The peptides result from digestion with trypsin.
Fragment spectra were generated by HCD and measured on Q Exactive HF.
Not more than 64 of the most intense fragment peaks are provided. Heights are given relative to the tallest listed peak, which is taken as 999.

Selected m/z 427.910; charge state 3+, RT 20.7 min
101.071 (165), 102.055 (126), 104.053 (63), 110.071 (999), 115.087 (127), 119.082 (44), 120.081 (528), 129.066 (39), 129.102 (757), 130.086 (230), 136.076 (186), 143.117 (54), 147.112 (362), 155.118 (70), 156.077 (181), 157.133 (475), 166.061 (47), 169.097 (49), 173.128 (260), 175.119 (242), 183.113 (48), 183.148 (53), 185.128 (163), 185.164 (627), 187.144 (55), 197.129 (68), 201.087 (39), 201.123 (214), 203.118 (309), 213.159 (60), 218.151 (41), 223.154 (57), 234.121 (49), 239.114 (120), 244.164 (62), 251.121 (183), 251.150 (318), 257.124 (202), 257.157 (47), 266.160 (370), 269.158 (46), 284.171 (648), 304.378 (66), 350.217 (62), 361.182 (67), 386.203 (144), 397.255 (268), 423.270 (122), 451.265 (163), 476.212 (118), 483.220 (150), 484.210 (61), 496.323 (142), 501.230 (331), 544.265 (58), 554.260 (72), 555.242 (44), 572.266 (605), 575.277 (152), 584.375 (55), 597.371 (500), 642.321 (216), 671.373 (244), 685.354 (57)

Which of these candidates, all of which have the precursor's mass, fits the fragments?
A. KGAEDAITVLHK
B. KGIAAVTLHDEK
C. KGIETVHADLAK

A, i.e. KGAEDAITVLHK. Count of matched b and y ions: 11 for A, 1 for B and 2 for C.

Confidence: 0.99
Matched peaks: 101.071 int(GA-CO) | 102.055 immonium E | 110.071 immonium H | 120.081 b3-H2O++ | 129.066 int(GA) | 129.102 y1-H2O | 130.086 y1-NH3 | 147.112 y1 | 157.133 int(AI-CO) | 169.097 b2-NH3 | 173.128 int(TV-CO) | 183.113 int(TV-H2O) | 185.128 int(AI) | 185.164 int(VL-CO) | 201.087 int(AE) | 201.123 int(TV) | 213.159 int(VL) | 223.154 int(LH-CO) | 251.121 b5++ | 251.150 int(LH) | 257.157 b3 | 266.160 y2-H2O | 284.171 y2 | 350.217 int(VLH) | 386.203 b4 | 397.255 y3 | 451.265 int(TVLH) | 483.220 b5-H2O | 496.323 y4 | 501.230 b5 | 554.260 b6-H2O | 555.242 b6-NH3 | 572.266 b6 | 597.371 y5 | 685.354 b7